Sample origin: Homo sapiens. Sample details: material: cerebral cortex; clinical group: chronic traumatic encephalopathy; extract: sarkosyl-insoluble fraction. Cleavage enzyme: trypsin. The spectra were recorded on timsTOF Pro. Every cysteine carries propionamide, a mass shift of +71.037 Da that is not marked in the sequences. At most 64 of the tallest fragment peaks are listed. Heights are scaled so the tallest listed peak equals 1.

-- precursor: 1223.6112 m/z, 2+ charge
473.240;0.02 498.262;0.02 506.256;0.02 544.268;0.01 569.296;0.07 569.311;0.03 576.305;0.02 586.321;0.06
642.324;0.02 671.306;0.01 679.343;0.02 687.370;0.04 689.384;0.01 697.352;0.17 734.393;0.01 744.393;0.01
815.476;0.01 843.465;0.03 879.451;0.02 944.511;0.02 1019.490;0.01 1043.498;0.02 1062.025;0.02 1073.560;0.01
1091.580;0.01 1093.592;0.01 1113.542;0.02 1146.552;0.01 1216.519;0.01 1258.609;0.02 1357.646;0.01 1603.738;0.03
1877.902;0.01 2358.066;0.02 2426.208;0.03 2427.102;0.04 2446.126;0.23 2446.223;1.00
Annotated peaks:
- 506.256: y4
- 879.451: y7 +PIY
- 1258.609: y10 +SEY
- 1603.738: y13 +TFP
- 473.240: b4
- 586.321: b5 +L
- 687.370: b6 +T
- 744.393: b7 +G
- 843.465: b8 +V
- 944.511: b9 +T
- 1091.580: b10 +F
- 1073.560: b10-18
- 2446.223: parent
Putative peptide: DPLFLTGVTFPSEYPIYEETK
Est. probability: 0.90
PTMs: none | Elemental formula: C116H168N22O36 | Monoisotopic mass: 2445.1992 Da | Share of listed intensity explained: 60% | Measured neutral mass: 2445.208 Da | Order taken from the database: D1-F4, S12-Y14, P15-Y17, E18-K21